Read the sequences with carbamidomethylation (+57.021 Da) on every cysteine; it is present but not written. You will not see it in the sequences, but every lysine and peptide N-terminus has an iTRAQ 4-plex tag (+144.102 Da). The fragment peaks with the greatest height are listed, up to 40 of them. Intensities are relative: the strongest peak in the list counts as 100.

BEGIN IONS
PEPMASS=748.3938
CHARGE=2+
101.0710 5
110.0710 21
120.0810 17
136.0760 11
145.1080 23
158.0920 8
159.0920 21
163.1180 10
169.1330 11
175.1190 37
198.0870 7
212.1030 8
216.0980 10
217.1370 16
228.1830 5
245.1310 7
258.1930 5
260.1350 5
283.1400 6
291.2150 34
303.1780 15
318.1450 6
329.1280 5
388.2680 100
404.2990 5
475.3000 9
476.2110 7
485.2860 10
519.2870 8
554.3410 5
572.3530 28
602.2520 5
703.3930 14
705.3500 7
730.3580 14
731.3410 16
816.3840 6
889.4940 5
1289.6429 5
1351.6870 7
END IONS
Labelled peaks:
mz,ion
175.1190,y1
158.0920,y1-NH3
101.0710,immonium Q
120.0810,immonium F
145.1080,cleaved tag
Top candidate: NTALTLACFQGR
Confidence: 60%
Other possibilities: none of these (40%)

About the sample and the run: Species of origin: Mus musculus. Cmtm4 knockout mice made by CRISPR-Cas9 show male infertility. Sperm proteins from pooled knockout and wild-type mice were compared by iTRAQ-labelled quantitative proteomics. Digest: trypsin. The mass spectrometer was Q Exactive.